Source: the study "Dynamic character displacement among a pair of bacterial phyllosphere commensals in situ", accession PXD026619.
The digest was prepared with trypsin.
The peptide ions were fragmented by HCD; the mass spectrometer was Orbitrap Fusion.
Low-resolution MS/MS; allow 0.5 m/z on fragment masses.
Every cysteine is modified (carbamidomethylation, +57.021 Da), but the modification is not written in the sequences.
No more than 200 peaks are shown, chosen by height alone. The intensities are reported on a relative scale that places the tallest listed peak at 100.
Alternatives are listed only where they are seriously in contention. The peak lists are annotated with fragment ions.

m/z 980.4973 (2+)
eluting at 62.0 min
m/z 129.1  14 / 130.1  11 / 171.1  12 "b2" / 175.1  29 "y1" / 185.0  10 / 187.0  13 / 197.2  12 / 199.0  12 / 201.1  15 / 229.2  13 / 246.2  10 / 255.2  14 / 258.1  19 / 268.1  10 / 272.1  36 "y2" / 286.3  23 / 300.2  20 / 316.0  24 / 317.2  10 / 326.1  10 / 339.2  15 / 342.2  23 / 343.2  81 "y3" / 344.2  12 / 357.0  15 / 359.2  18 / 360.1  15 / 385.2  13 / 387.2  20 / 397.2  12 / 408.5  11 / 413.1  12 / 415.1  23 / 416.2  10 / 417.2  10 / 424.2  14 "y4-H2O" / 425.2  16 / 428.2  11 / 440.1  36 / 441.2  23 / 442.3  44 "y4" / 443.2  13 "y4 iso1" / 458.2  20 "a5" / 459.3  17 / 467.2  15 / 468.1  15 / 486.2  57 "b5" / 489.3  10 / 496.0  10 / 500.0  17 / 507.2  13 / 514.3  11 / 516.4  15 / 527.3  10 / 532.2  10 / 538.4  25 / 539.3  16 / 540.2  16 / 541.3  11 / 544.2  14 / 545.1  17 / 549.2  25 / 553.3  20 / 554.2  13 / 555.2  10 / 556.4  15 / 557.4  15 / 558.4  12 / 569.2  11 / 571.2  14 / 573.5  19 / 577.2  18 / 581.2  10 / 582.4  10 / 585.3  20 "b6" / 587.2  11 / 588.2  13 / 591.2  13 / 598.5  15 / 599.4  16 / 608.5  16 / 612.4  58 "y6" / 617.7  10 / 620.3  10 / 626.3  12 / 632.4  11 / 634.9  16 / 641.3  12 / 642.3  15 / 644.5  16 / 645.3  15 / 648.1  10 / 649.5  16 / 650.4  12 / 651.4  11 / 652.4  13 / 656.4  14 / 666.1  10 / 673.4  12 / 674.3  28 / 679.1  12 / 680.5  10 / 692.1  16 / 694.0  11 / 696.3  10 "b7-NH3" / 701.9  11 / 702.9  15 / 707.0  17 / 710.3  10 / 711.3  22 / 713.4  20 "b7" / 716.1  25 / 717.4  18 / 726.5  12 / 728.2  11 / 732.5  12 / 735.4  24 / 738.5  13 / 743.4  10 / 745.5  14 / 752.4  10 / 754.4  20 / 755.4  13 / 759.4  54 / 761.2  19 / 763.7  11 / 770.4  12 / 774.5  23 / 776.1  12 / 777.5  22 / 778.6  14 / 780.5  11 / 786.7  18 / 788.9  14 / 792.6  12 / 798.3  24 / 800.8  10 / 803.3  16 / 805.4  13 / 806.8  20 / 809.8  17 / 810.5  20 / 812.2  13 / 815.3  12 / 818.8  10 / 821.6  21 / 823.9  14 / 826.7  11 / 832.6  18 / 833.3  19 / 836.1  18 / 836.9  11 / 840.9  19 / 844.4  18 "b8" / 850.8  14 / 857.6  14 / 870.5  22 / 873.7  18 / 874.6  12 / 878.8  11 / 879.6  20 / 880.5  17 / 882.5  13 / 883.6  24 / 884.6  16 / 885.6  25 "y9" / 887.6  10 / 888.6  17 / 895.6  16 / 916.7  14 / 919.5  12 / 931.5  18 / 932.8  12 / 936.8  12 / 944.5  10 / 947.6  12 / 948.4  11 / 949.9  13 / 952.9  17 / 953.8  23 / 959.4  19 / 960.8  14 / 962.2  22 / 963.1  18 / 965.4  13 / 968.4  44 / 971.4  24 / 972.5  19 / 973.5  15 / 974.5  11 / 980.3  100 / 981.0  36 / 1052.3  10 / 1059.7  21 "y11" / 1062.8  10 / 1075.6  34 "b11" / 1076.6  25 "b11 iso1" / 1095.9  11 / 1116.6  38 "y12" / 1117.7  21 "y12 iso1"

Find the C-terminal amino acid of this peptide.
R (arginine).

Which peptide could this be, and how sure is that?
VADAEVQMGSSSSVGLVAPR (99%)

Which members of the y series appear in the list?
y1, y2, y3, y4, y6, y9, y11 and y12.

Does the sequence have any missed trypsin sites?
Zero.

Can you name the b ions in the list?
b2, b5, b6, b7, b8 and b11.

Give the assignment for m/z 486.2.
It is b5 at m/z 486.2: the first 5 residues (VADAE), charge 1+.